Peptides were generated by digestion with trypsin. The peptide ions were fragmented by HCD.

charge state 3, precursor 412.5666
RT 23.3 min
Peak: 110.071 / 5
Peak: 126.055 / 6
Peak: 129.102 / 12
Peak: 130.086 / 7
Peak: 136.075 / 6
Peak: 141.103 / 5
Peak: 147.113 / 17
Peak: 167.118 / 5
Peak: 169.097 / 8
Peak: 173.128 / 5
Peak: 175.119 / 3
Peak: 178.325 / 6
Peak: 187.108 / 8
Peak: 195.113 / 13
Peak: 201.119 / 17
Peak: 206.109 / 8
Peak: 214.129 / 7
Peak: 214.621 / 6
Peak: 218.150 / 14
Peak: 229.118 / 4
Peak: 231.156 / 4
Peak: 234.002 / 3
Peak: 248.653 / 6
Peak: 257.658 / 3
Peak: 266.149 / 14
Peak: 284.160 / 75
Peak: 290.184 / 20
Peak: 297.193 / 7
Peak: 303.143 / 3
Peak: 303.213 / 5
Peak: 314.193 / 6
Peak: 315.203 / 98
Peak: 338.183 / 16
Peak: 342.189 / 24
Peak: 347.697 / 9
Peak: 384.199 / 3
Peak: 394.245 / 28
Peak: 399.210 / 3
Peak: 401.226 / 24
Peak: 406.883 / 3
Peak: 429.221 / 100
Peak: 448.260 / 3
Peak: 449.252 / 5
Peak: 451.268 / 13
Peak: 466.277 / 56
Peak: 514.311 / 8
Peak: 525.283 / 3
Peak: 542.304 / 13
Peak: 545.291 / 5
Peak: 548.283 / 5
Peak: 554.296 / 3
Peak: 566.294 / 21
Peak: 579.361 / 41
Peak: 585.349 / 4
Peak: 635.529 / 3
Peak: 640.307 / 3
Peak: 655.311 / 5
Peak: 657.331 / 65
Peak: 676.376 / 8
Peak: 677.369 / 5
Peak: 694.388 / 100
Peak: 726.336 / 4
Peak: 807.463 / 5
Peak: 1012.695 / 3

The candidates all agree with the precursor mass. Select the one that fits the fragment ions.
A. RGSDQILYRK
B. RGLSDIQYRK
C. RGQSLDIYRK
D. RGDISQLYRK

Answer: C (RGQSLDIYRK). Matching the b and y ions to the spectrum gives 8 for A, 5 for B, 13 for C and 8 for D.

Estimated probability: 99%
Fragment ions:
y(1)-H2O 129.102
y(1)-NH3 130.086
immonium Y 136.075
y(1) 147.113
b(4)-H2O++ 206.109
b(2) 214.129
internal LD 229.118
y(4)++ 290.184
y(2) 303.213
a(3) 314.193
b(3) 342.189
y(5)++ 347.697
a(4) 401.226
b(4) 429.221
y(3)-NH3 449.252
y(3) 466.277
a(5) 514.311
b(5)-NH3 525.283
b(5) 542.304
b(9)++ 545.291
internal DIYR 548.283
y(4) 579.361
b(6)-NH3 640.307
b(6) 657.331
y(5)-H2O 676.376
y(5) 694.388